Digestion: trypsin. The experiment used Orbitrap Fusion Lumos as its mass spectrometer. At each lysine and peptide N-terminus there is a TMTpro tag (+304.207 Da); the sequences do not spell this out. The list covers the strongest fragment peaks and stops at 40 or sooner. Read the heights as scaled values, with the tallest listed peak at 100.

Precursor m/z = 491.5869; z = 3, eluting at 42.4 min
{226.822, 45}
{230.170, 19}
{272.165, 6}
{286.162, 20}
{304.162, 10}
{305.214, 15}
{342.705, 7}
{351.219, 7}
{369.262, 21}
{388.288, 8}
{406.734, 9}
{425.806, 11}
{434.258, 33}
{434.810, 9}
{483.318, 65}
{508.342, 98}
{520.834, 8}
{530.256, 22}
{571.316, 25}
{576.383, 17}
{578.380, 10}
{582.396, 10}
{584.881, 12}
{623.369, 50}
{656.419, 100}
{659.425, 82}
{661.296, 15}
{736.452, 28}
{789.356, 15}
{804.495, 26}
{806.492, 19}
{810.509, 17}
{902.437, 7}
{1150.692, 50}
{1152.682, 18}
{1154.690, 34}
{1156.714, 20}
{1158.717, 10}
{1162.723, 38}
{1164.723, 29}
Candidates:
1) EHLQMPEQ(+0.98)R: 0.99
Monoisotopic mass: 1471.7414 Da
Precursor error: -1.7 ppm
Share of listed intensity explained: 17%
Backbone bonds with an ion: 6 of 8
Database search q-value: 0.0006
Order not shown by the fragments: P6-E7, Q8-R9
Peak assignments: b1 at 434.258 | b2 at 571.316 | y4 at 530.256 | b2^2+ at 286.162 | y6 at 789.356 | cleaved tag at 305.214 | y5 at 661.296 | y2 at 304.162 | b4^2+ at 406.734 | b3^2+ at 342.705 | y7 at 902.437